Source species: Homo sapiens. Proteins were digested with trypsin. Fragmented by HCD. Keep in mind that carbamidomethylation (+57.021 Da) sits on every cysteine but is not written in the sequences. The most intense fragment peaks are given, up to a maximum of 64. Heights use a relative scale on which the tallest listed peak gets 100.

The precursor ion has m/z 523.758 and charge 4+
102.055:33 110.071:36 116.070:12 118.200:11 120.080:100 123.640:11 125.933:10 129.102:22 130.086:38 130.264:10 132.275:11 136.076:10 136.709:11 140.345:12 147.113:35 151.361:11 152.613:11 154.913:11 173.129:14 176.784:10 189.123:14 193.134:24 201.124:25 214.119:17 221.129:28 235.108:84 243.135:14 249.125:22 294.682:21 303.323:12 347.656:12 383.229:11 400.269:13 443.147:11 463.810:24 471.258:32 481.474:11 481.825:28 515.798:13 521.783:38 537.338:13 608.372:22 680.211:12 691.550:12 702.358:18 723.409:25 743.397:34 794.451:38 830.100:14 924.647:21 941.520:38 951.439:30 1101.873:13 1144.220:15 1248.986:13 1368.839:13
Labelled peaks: y1+ +K = 147.113, y3+ +RP = 400.269, y4+ +H = 537.338, y5+ +A = 608.372, y6+ +D = 723.409, y7+ +A = 794.451, y8+ +F = 941.520, y8++ = 471.258, y9++ +T = 521.783, b5++ = 347.656, y1-H2O+ = 129.102, y1-NH3+ = 130.086, a2+ = 235.108, imm. E = 102.055, imm. H = 110.071, imm. F = 120.080
Proposed peptides:
  DFM[Oxidation]RQAGEVTFADAHRPK (prob. 0.90)
Molecular formula: C90H138N28O28S
Intensity explained: 48%
Organism: Homo sapiens